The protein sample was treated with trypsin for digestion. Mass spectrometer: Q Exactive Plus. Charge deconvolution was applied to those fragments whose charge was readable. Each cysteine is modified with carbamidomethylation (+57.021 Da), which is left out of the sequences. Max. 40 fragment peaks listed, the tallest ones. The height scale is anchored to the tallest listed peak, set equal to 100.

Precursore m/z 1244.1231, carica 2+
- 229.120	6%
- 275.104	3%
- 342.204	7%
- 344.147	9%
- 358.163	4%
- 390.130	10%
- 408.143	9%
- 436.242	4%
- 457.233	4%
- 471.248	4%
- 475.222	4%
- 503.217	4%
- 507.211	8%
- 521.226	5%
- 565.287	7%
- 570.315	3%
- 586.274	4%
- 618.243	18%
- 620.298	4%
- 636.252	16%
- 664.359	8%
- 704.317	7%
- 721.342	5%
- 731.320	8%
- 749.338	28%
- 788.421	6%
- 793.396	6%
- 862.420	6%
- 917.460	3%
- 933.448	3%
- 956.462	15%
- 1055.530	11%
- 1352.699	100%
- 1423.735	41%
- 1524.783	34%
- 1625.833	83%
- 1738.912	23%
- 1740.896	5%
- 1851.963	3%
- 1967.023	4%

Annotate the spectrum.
[(436.242, "y(4)"), (565.287, "y(5) +E"), (664.359, "y(6) +V"), (793.396, "y(7) +E"), (956.462, "y(8) +Y"), (1055.530, "y(9) +V"), (1352.699, "y(12) +PTV"), (1423.735, "y(13) +A"), (1524.783, "y(14) +T"), (1625.833, "y(15) +T"), (1738.912, "y(16) +I"), (1967.023, "y(18) +DL"), (408.143, "b(3) +EYD"), (521.226, "b(4) +L"), (636.252, "b(5) +D"), (749.338, "b(6) +L"), (862.420, "b(7) +I"), (275.104, "b(2)-H2O"), (390.130, "b(3)-H2O"), (503.217, "b(4)-H2O"), (618.243, "b(5)-H2O"), (731.320, "b(6)-H2O"), (721.342, "a(6)"), (229.120, "internal DL"), (342.204, "internal LDL"), (344.147, "internal DLD"), (358.163, "internal EVE"), (457.233, "internal DLDL"), (507.211, "internal YDLD")]

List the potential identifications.
  EYDLDLITTAPTVVYEVETTSK, 0.99